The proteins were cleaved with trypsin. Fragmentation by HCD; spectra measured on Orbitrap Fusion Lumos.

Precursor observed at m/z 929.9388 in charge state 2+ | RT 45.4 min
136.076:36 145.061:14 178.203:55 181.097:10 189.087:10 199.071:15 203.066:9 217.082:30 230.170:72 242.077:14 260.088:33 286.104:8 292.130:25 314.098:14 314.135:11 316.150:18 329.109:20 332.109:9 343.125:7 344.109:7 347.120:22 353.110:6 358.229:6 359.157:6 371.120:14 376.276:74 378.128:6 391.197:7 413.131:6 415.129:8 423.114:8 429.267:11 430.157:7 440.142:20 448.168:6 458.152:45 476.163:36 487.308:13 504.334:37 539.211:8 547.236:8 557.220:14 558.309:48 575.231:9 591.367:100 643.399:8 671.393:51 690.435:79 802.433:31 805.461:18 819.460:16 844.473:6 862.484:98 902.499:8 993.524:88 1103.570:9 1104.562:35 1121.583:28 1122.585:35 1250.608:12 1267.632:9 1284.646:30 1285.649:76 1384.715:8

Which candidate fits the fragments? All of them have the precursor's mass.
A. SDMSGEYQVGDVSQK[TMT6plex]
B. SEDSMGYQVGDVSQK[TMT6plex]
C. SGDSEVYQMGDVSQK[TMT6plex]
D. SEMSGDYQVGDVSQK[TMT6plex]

Choice C (SGDSEVYQMGDVSQK[TMT6plex]).

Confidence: 0.99
Assignments: 136.076 imm(Y); 145.061 b2; 189.087 int(SE-CO); 199.071 int(SE-H2O); 203.066 int(DS); 217.082 int(SE); 230.170 cleaved tag; 242.077 b3-H2O; 260.088 b3; 292.130 int(YQ); 314.098 int(DSE-H2O); 316.150 int(SEV); 329.109 b4-H2O; 332.109 int(DSE); 347.120 b4; 359.157 int(GDVS); 376.276 y1; 391.197 int(VYQ); 448.168 a5; 458.152 b5-H2O; 476.163 b5; 487.308 y2-NH3; 504.334 y2; 547.236 a6; 557.220 b6-H2O; 575.231 b6; 591.367 y3; 690.435 y4; 805.461 y5; 844.473 y6-H2O; 862.484 y6; 993.524 y7; 1103.570 y8-H2O; 1104.562 y8-NH3; 1121.583 y8; 1122.585 y8 13C; 1284.646 y9